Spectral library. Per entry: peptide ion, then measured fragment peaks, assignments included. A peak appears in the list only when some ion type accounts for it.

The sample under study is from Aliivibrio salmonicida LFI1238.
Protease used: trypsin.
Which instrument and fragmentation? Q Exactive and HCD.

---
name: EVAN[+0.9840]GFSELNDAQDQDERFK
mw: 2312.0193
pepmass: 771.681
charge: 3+
data:
  159.076: 5  # internal AN[+0.9840]-CO
  177.102: 9  # internal GF-CO
  187.071: 13  # internal AN[+0.9840]
  189.087: 5  # internal SE-CO
  199.071: 6  # internal SE-H2O
  201.123: 100  # a2
  205.097: 4  # internal GF
  211.108: 17  # b2-H2O
  215.139: 5  # internal EL-CO
  217.082: 18  # internal SE
  228.134: 4  # internal LN
  229.118: 26  # b2
  230.077: 5  # internal ND
  235.107: 4  # internal FS
  243.134: 4  # internal EL
  244.092: 28  # internal QD
  274.118: 10  # internal GFS-H2O
  282.145: 14  # b3-H2O
  292.129: 6  # internal GFS
  294.181: 6  # y2
  301.114: 4  # internal NDA
  320.124: 4  # internal N[+0.9840]GF
  330.165: 7  # internal SEL
  343.161: 7  # internal LND
  397.171: 8  # b4-H2O
  450.282: 11  # y3
  454.193: 12  # b5-H2O
  568.770: 6  # y9^2
  579.325: 26  # y4
  683.304: 10  # y11^2
  694.354: 9  # y5
  739.846: 17  # y12^2
  804.362: 8  # y13^2
  822.410: 23  # y6
  839.372: 4  # y14-NH3^2
  847.883: 29  # y14^2
  921.418: 6  # y15^2
  937.437: 19  # y7
  949.928: 15  # y16^2
  1007.442: 7  # y17^2
  1007.943: 10  # y17^2 isotope
  1034.449: 4  # y18-NH3^2
  1042.962: 11  # y18^2
  1048.473: 6  # y8-NH3
  1065.496: 13  # y8
  1136.532: 25  # y9
  1234.538: 4  # y10-NH3
  1251.559: 14  # y10
  1348.578: 6  # y11-NH3
  1365.603: 21  # y11
  1478.686: 9  # y12
Reliability: almost certain